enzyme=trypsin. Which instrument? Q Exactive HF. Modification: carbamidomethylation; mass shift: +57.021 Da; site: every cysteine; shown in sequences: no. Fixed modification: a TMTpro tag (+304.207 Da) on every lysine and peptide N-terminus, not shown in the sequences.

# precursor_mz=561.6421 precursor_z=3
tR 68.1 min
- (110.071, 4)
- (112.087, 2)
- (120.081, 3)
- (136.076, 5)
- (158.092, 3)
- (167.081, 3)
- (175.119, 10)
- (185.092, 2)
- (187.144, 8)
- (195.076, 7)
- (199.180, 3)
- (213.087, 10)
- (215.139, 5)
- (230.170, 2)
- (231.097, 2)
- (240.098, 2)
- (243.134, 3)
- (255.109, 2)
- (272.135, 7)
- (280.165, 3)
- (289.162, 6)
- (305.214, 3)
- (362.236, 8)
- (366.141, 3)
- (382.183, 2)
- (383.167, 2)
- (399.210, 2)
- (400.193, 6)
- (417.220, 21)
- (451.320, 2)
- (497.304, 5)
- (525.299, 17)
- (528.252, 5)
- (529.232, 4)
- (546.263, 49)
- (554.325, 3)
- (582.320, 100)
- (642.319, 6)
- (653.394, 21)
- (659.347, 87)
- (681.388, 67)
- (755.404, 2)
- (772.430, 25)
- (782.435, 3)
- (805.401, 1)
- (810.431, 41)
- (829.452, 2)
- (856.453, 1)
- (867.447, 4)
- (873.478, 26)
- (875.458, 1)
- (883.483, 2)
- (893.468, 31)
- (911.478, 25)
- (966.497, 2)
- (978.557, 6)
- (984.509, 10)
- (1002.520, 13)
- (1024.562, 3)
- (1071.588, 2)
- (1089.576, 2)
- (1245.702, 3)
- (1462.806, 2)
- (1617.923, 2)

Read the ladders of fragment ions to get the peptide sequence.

The precursor has m/z 561.6421 and charge 3+, which gives a neutral mass of 1681.904 Da.

y series | from C-terminus | start H2O + H+ (19.018):
y1 175.119: +156.101 = R
y2 289.162: +114.043 = N
y3 417.220: +128.058 = Q
y4 546.263: +129.043 = E
y5 659.347: +113.084 = L/I
y6 772.430: +113.083 = L/I
y7 873.478: +101.048 = T
y8 1002.520: +129.042 = E
Step from the last y ion to MH+: 680.39 = a gap, left open

The b ions, taken from the N-terminus, build up from a proton (1.007):
b1 362.236: +361.229 = G with the terminal +304.21
b2 525.299: +163.063 = Y
b3 582.320: +57.021 = G
b4 681.388: +99.068 = V
b5 810.431: +129.043 = E
b6 911.478: +101.047 = T
b7 1024.562: +113.084 = L/I

With a calculated mass of 1681.896 Da, GYGVETLLEQNR is the matched peptide. Caveat: nothing in these steps tells L from I.

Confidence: 90%
Annotation: {"112.087": "imm. R-NH3", "136.076": "imm. Y", "158.092": "y1-NH3", "175.119": "y1", "187.144": "internal TL-CO", "213.087": "internal ET-H2O", "215.139": "internal TL", "231.097": "internal ET", "243.134": "internal LE", "272.135": "y2-NH3", "289.162": "y2", "305.214": "tag ion", "362.236": "b1", "399.210": "y3-H2O", "400.193": "y3-NH3", "417.220": "y3", "497.304": "a2", "525.299": "b2", "528.252": "y4-H2O", "529.232": "y4-NH3", "546.263": "y4", "554.325": "a3", "582.320": "b3", "642.319": "y5-NH3", "653.394": "a4", "659.347": "y5", "681.388": "b4", "755.404": "y6-NH3", "772.430": "y6", "782.435": "a5", "810.431": "b5", "856.453": "y7-NH3", "873.478": "y7", "883.483": "a6", "893.468": "b6-H2O", "911.478": "b6", "984.509": "y8-H2O", "1002.520": "y8", "1024.562": "b7"}